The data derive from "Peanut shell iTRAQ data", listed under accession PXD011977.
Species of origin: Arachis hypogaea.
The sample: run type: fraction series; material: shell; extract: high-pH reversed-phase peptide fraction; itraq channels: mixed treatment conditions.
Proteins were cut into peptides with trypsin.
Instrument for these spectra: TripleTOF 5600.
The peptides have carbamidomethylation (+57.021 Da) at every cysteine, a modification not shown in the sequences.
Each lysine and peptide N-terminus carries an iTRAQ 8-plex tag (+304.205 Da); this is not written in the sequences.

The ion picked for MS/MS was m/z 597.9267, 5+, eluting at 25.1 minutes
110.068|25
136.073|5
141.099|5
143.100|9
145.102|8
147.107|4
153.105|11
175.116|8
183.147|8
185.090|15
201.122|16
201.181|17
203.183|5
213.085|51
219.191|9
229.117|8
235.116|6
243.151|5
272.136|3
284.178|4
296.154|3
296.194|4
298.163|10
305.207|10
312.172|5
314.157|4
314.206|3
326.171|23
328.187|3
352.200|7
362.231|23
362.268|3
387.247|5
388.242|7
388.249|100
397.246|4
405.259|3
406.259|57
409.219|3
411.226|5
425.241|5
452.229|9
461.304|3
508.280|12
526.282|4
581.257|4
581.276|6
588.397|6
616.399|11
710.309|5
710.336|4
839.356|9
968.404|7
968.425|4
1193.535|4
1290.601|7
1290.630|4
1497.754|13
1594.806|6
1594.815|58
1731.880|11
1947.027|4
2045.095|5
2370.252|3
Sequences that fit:
1) TPLPDIVTIHPPKEEEEYNR (confidence 99%)
Theoretical neutral mass: 2984.6069 Da | Error: -3.3 ppm | Share of listed intensity explained: 29% | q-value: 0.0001 | Precursor neutral mass: 2984.597 Da | Order not fixed by the main ion series: P2-L3, P4-I6, V7-I9, P12-K13, Y18-N19
Peaks accounted for:
175.116	y1+
452.229	y3+
581.276	y4+
710.309	y5+
839.356	y6+
968.404	y7+
1497.754	y9+
1594.806	y10+
1731.880	y11+
2045.095	y14+
2370.252	y17+
406.259	b1+
616.399	b3+
272.136	y2-NH3+
588.397	a3+
314.206	internal-IVT
326.171	internal-LPD
328.187	internal-DIV
352.200	internal-TIH
425.241	internal-PDIV